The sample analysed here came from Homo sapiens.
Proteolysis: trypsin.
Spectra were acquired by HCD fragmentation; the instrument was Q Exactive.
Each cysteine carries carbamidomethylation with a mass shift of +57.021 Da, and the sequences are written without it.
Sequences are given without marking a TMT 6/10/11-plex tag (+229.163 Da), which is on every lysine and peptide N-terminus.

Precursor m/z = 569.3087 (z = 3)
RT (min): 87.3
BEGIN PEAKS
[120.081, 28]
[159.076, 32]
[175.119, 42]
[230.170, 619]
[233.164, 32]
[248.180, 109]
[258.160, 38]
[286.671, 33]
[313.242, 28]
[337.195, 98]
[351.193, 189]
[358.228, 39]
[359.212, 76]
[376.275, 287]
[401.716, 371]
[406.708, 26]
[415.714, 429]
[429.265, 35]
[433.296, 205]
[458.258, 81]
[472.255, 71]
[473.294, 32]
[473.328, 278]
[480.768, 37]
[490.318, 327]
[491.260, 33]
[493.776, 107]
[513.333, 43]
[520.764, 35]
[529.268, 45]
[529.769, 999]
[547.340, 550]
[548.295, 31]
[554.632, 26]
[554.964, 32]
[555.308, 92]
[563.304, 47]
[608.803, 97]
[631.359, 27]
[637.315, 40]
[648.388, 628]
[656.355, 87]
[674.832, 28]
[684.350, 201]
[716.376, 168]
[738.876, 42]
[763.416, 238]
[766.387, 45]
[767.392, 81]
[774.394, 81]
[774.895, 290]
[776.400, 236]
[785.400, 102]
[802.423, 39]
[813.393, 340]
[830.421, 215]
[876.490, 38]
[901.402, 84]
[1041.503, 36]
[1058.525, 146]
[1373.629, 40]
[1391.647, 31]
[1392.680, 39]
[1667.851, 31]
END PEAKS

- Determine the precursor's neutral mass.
  In daltons, 1704.904, from (m/z − 1.00728) × 3.

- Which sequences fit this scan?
  ERGEEIDTGGGK (almost certain)

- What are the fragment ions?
  529.77 → b7(2+)
648.39 → y5
230.17 → intact tag
547.34 → y4
415.71 → b5(2+)
813.39 → b5-17
490.32 → y3
376.28 → y1
763.42 → y6
830.42 → b5
433.30 → y2
684.35 → b4-17
351.19 → b4(2+)
1058.53 → b7
608.80 → b9(2+)
555.31 → b3-17
359.21 → b1
472.26 → b6(2+)
563.30 → parent-18(3+)
637.32 → b10(2+)
802.42 → a5
258.16 → b2(2+)
876.49 → y7
1041.50 → b7-17
520.76 → b7-18(2+)
286.67 → b3(2+)
473.29 → y3-17
159.08 → int TG
631.36 → y5-17
406.71 → b5-18(2+)

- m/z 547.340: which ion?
  What appears at m/z 547.340 is y4, namely the last 4 residues (GGGK), charge 1+.

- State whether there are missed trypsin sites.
  1 in total, after R2.

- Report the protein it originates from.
  Regulator of nonsense transcripts 3A (UPF3A, Q9H1J1), residues 300 to 311.